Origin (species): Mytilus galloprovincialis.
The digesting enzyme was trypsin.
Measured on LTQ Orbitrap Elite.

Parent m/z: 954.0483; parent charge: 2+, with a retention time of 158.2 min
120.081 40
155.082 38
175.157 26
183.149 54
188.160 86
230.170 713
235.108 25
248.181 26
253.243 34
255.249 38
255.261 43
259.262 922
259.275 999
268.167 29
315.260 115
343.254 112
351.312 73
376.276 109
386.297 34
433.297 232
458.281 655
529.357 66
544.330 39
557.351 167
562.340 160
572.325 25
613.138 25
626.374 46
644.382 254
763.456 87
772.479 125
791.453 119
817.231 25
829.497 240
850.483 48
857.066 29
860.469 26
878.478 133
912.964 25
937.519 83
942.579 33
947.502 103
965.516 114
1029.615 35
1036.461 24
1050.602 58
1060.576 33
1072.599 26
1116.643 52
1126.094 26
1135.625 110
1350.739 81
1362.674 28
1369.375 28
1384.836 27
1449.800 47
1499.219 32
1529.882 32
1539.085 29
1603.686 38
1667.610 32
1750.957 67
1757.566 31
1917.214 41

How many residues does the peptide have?
Number of residues: 14.

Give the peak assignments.
376.276 y1 | 433.297 y2 | 562.340 y3 | 772.479 y5 | 829.497 y6 | 942.579 y7 | 1029.615 y8 | 1116.643 y9 | 1350.739 y11 | 1449.800 y12 | 343.254 b1 | 458.281 b2 | 557.351 b3 | 644.382 b4 | 791.453 b5 | 878.478 b6 | 965.516 b7 | 1135.625 b9 | 544.330 y3-18 | 626.374 b4-18 | 860.469 b6-18 | 947.502 b7-18 | 1060.576 b8-18 | 315.260 a1 | 529.357 a3 | 763.456 a5 | 850.483 a6 | 937.519 a7 | 155.082 int(GP) | 235.108 int(SF) | 268.167 int(LGP) | 120.081 Imm-F | 230.170 cleaved tag

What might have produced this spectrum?
[+229.1629]-LDVSFSSLGPIEGK[+229.1629]
Confidence: 0.99

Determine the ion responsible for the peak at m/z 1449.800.
m/z 1449.800 is assigned as y12, that is, the last 12 residues (VSFSSLGPIEGK), charge 1+.

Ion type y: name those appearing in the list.
y1, y2, y3, y5, y6, y7, y8, y9, y11 and y12.